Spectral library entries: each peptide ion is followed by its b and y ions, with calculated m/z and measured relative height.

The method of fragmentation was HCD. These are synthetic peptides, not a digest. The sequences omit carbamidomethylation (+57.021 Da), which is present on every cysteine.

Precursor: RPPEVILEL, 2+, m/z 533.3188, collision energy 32
(132.102) 30.6 [y1]
(254.161) 2.1 [b2]
(261.145) 7.4 [y2]
(290.166) 3.0 [b5 2+]
(346.708) 7.3 [b6 2+]
(374.229) 2.9 [y3]
(403.250) 7.4 [b7 2+]
(467.771) 6.5 [b8 2+]
(480.257) 8.9 [b4]
(579.325) 47.1 [b5]
(692.409) 100.0 [b6]
(805.493) 82.0 [b7]
(934.536) 58.2 [b8]

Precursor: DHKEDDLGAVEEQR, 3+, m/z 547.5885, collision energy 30
(175.119) 8.3 [y1]
(253.093) 11.4 [b2]
(303.178) 19.3 [y2]
(313.132) 1.4 [b5 2+]
(330.669) 19.6 [y5 2+]
(366.188) 2.7 [y6 2+]
(370.646) 14.2 [b6 2+]
(427.188) 12.0 [b7 2+]
(432.220) 28.6 [y3]
(455.699) 8.8 [b8 2+]
(491.217) 27.9 [b9 2+]
(510.231) 3.8 [b4]
(540.751) 4.8 [b10 2+]
(561.263) 100.0 [y4]
(625.258) 9.7 [b5]
(660.331) 58.7 [y5]
(694.836) 4.9 [y12 2+]
(731.368) 24.0 [y6]
(740.285) 13.3 [b6]
(788.390) 55.0 [y7]
(853.369) 9.9 [b7]
(910.390) 9.5 [b8]
(981.427) 20.2 [b9]

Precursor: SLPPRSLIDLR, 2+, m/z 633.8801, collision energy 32
(175.119) 9.9 [y1]
(201.123) 2.3 [b2]
(288.203) 100.0 [y2]
(533.822) 6.5 [y9 2+]
(551.330) 0.8 [b5]
(716.430) 1.7 [y6]
(979.557) 70.7 [b9]
(1092.641) 1.7 [b10]

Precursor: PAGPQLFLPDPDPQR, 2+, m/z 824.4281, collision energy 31
(169.097) 4.1 [b2]
(175.119) 6.6 [y1]
(226.119) 16.4 [b3]
(303.178) 0.4 [y2]
(323.171) 1.3 [b4]
(400.230) 100.0 [y3]
(451.230) 10.9 [b5]
(469.241) 0.7 [y8 2+]
(564.314) 13.6 [b6]
(612.310) 79.4 [y5]
(711.382) 11.4 [b7]
(711.872) 1.5 [y12 2+]
(727.337) 1.1 [y6]
(740.383) 0.3 [y13 2+]
(775.902) 0.2 [y14 2+]
(824.390) 34.3 [y7]
(921.519) 0.5 [b9]
(937.474) 14.7 [y8]
(1036.546) 5.1 [b10]
(1084.542) 18.6 [y9]
(1197.626) 7.7 [y10]
(1248.626) 2.1 [b12]
(1325.685) 1.2 [y11]
(1422.738) 1.4 [y12]
(1479.759) 2.1 [y13]
(1550.796) 1.0 [y14]

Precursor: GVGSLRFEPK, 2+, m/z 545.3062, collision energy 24
(147.113) 3.4 [y1]
(157.097) 9.3 [b2]
(214.119) 1.5 [b3]
(244.166) 88.7 [y2]
(301.151) 1.2 [b4]
(373.208) 0.6 [y3]
(423.727) 1.3 [b8 2+]
(438.751) 1.6 [y7 2+]
(467.261) 14.7 [y8 2+]
(472.253) 4.2 [b9 2+]
(516.795) 3.0 [y9 2+]
(520.277) 1.4 [y4]
(570.336) 2.6 [b6]
(676.378) 2.3 [y5]
(717.404) 1.9 [b7]
(789.462) 2.7 [y6]
(846.447) 100.0 [b8]
(876.494) 1.8 [y7]
(933.515) 19.9 [y8]
(943.500) 1.4 [b9]

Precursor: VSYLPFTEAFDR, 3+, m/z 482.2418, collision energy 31
(175.119) 91.6 [y1]
(187.108) 85.6 [b2]
(290.146) 12.0 [y2]
(350.171) 5.3 [b3]
(437.214) 35.6 [y3]
(463.255) 4.8 [b4]
(491.735) 4.5 [y8 2+]
(508.251) 100.0 [y4]
(637.294) 24.8 [y5]
(738.342) 15.9 [y6]
(982.463) 30.5 [y8]

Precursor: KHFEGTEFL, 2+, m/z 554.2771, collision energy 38
(132.102) 100.0 [y1]
(266.161) 63.3 [b2]
(279.170) 94.4 [y2]
(300.150) 3.0 [b5 2+]
(350.674) 7.3 [b6 2+]
(413.230) 42.5 [b3]
(415.196) 12.7 [b7 2+]
(488.730) 1.8 [b8 2+]
(542.272) 25.4 [b4]
(599.294) 16.2 [b5]
(700.341) 38.2 [b6]
(829.384) 99.2 [b7]
(976.452) 17.5 [b8]

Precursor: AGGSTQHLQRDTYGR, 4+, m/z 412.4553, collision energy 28
(129.066) 12.2 [b2]
(175.119) 2.8 [y1]
(186.087) 1.4 [b3]
(232.140) 1.3 [y2]
(374.167) 0.3 [b5]
(382.532) 7.0 [y9 3+]
(384.193) 6.8 [y6 2+]
(395.204) 2.6 [y3]
(425.218) 2.0 [y10 3+]
(440.717) 0.2 [b9 2+]
(448.223) 19.8 [y7 2+]
(458.901) 14.7 [y11 3+]
(487.911) 26.3 [y12 3+]
(491.567) 0.3 [b14 3+]
(496.251) 9.6 [y4]
(504.765) 36.6 [y8 2+]
(506.918) 43.4 [y13 3+]
(525.926) 100.0 [y14 3+]
(573.294) 64.6 [y9 2+]
(611.278) 4.0 [y5]
(637.323) 32.3 [y10 2+]
(687.847) 23.8 [y11 2+]
(731.363) 10.7 [y12 2+]
(752.369) 0.3 [b8]
(759.874) 0.7 [y13 2+]

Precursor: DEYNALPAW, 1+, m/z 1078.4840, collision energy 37
(205.097) 42.6 [y1]
(245.077) 100.0 [b2]
(276.134) 67.7 [y2]
(373.187) 49.1 [y3]
(408.140) 39.3 [b3]
(486.271) 4.3 [y4]
(522.183) 22.7 [b4]
(593.220) 76.0 [b5]
(706.304) 1.1 [b6]

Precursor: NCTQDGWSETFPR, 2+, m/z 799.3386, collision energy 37
(175.119) 36.0 [y1]
(272.172) 46.8 [y2]
(275.081) 64.1 [b2]
(419.240) 13.9 [y3]
(520.288) 38.8 [y4]
(649.330) 10.9 [y5]
(736.362) 75.3 [y6]
(922.442) 31.4 [y7]
(979.463) 100.0 [y8]
(1094.490) 62.1 [y9]
(1222.549) 41.7 [y10]
(1323.596) 38.5 [y11]

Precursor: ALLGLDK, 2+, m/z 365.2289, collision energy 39
(147.113) 59.7 [y1]
(185.128) 22.5 [b2]
(262.140) 100.0 [y2]
(375.224) 13.3 [y3]
(432.245) 43.5 [y4]
(545.329) 14.6 [y5]
(658.413) 0.5 [y6]

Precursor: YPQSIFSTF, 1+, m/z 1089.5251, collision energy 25
(166.086) 0.5 [y1]
(261.123) 10.7 [b2]
(267.134) 4.1 [y2]
(354.166) 3.0 [y3]
(389.182) 32.8 [b3]
(476.214) 53.4 [b4]
(501.234) 6.3 [y4]
(589.298) 100.0 [b5]
(614.318) 4.5 [y5]
(701.350) 6.5 [y6]
(736.366) 89.6 [b6]
(823.398) 33.6 [b7]
(829.409) 8.2 [y7]
(924.446) 23.8 [b8]
(926.462) 26.0 [y8]